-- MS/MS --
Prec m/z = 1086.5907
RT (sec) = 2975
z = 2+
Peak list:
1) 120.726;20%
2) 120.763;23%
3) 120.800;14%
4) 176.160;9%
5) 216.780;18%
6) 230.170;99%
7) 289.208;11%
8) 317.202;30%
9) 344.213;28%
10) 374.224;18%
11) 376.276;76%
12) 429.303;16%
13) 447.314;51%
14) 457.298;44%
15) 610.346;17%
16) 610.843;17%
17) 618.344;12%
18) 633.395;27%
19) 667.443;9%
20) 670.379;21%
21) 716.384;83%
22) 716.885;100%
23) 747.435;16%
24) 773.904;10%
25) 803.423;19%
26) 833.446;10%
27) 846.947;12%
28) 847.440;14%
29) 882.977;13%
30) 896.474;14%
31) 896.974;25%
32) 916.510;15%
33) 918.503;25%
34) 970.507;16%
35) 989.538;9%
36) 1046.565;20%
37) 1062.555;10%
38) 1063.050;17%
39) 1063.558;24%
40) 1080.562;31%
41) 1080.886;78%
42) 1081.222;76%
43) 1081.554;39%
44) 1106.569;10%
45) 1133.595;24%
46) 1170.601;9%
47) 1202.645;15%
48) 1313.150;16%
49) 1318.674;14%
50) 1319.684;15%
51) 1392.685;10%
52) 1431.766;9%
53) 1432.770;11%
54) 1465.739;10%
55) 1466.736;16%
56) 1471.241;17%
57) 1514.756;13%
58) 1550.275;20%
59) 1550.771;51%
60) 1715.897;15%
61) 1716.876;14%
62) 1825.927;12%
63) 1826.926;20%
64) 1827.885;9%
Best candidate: (tmt)-NLPIYSEEIVDMYK(tmt) [0.90]
PTMs: a TMT 6/10/11-plex tag on the N-terminus and a TMT 6/10/11-plex tag on K14 | Monoisotopic mass: 2171.1590 Da | Precursor mass error: +3.6 ppm | Share of listed intensity explained: 21% | Bond coverage: 6 of 13 | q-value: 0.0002 | Precursor neutral mass: 2171.167 Da
Fragment assignments: {"230.170": "intact tag", "376.276": "y1+", "457.298": "b2+", "344.213": "b1+", "670.379": "y3+", "1046.565": "b7+", "429.303": "a2+", "1715.897": "y12+", "667.443": "b4+"}
Another precursor seems to contribute: (tmt)-SGPFGQIFRPDNFVFGQSGAGNNWAK(tmt), charge 3, m/z 1086.23; its peaks: b2+ 374.224, y2+ 447.314, b4+ 618.344, y3+ 633.395, y4+ 747.435, b6+ 803.423, b7+ 916.510, y6+ 918.503, y7+ 989.538, y9+ 1133.595, y11+ 1318.674, b11+ 1431.766, y12+ 1465.739, y15+ 1825.927

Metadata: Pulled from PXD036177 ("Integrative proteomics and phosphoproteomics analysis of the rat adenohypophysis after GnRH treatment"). Species sampled: Rattus norvegicus. Sample details: material: adenohypophysis; multiplexed conditions: negative control and GnRH (gonadorelin) treated. The sample was digested using trypsin. Acquisition details: instrument Q Exactive HF, fragmentation HCD.